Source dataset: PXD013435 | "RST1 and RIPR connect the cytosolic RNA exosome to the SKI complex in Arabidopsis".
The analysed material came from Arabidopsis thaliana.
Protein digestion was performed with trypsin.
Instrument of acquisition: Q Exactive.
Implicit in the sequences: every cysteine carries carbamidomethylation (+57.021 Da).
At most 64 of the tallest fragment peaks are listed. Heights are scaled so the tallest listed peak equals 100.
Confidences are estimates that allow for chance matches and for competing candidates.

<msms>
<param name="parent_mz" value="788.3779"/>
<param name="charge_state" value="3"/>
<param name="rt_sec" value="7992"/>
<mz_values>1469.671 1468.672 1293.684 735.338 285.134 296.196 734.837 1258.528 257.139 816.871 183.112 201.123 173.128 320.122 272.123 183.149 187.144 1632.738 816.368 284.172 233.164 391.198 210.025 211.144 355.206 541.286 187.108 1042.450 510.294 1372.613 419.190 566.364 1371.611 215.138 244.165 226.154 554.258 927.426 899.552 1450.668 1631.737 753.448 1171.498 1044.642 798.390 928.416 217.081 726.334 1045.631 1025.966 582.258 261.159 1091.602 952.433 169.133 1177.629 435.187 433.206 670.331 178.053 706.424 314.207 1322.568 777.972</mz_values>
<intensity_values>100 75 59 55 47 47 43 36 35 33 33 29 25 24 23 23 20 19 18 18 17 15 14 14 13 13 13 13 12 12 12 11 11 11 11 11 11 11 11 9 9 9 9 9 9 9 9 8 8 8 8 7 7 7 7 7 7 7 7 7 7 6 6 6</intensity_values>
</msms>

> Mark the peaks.
173.128 (a2), 183.112 (b2-18), 201.123 (b2), 272.123 (int GDV), 284.172 (y2), 296.196 (b3-18), 314.207 (b3), 320.122 (int FGD), 355.206 (y3), 419.190 (int FGDV), 433.206 (int LFGD), 435.187 (int GDVY), 541.286 (y4), 670.331 (y5), 726.334 (y12-17(2+)), 734.837 (y12(2+)), 735.338 (y12(2+) M+1), 798.390 (y6), 816.368 (y13(2+)), 816.871 (y13(2+) M+1), 927.426 (y7), 1042.450 (y8), 1171.498 (y9), 1258.528 (y10), 1371.611 (y11), 1372.613 (y11 M+1), 1450.668 (y12-18), 1468.672 (y12), 1469.671 (y12 M+1), 1631.737 (y13)

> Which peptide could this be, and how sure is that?
VTLFGDVYPLSEDEQEWAHK
Confidence: 99%
Next best: none in contention